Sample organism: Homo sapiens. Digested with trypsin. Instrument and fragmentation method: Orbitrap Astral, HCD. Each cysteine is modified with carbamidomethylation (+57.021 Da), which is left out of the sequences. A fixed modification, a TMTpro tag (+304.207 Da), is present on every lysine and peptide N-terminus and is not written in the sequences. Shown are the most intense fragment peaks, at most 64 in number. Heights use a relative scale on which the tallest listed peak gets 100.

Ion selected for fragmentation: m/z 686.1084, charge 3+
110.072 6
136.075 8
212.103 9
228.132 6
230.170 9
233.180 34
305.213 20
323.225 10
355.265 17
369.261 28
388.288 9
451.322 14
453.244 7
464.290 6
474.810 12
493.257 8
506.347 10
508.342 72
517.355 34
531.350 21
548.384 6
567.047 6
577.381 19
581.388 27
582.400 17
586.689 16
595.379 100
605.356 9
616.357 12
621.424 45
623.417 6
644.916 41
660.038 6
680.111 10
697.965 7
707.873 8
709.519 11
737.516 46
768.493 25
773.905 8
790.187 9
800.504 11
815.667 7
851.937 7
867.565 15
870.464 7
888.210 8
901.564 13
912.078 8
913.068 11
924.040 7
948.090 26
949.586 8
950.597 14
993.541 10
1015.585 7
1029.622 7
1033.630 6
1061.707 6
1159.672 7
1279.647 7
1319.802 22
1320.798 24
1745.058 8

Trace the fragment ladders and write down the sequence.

Since the precursor at m/z 686.1084 has charge 3+, its neutral mass is 2055.303 Da.

y series (read from the C-terminus; start 19.018, water plus a proton):
y1 451.322: +432.304 = K(+304.21)
y2 508.342: +57.020 = G
y3 621.424: +113.082 = L/I
y4 768.493: +147.069 = F
y5 867.565: +99.072 = V
y? 1319.802: +452.237 = a gap of unknown composition
What remains between the final y ion and the whole peptide (MH+)? 736.51 = K(+304.21) with the terminal +304.21

b series read N-terminus first; origin at a proton (1.007):
b1 737.516: +736.509 = K(+304.21) with the terminal +304.21
b? 1061.707: +324.191 = a gap of unknown composition

Joining the ladders at b 1061.707 and y 867.565: 128.05 = Q

That gives K[gap 324.191]QVFLGK; these steps do not settle the rest. Each L may be isoleucine.

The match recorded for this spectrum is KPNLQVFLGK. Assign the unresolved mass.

The gap of 324.191 is PNL, calculated 324.180.
Calculated mass 2055.303 Da; observed 2055.303 Da.

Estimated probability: 99%
Identified fragments:
* 212.103 = internal PN
* 228.132 = internal NL
* 305.213 = cleaved tag
* 369.261 = b1²⁺
* 451.322 = y1
* 453.244 = internal PNLQ
* 474.810 = b3²⁺
* 508.342 = y2
* 531.350 = b4²⁺
* 595.379 = b5²⁺
* 621.424 = y3
* 644.916 = b6²⁺
* 680.111 = prec-H2O³⁺
* 709.519 = a1
* 737.516 = b1
* 768.493 = y4
* 867.565 = y5
* 1061.707 = b4
* 1319.802 = y9
* 1320.798 = y9 iso1